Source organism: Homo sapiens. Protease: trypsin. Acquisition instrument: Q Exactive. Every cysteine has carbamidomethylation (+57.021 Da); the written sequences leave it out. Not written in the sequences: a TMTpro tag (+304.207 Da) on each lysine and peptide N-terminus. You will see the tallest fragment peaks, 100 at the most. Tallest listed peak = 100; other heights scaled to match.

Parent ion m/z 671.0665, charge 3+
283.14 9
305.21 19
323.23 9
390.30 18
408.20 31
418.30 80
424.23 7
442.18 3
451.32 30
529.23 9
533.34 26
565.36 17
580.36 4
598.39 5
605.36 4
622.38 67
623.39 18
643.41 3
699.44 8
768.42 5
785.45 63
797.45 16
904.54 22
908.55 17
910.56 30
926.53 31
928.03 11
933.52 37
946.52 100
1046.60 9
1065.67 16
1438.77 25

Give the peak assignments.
{"451.32": "y1+ +K", "598.39": "y2+ +F", "699.44": "y3+ +T", "1065.67": "y6+ +PLR", "533.34": "y6++", "797.45": "y11++", "418.30": "b1+ +L", "643.41": "b3+ +PQ", "946.52": "b6+ +STD", "390.30": "a1+", "305.21": "tag ion"}

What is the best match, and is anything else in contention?
  LPQSTDPLRTFK [99%]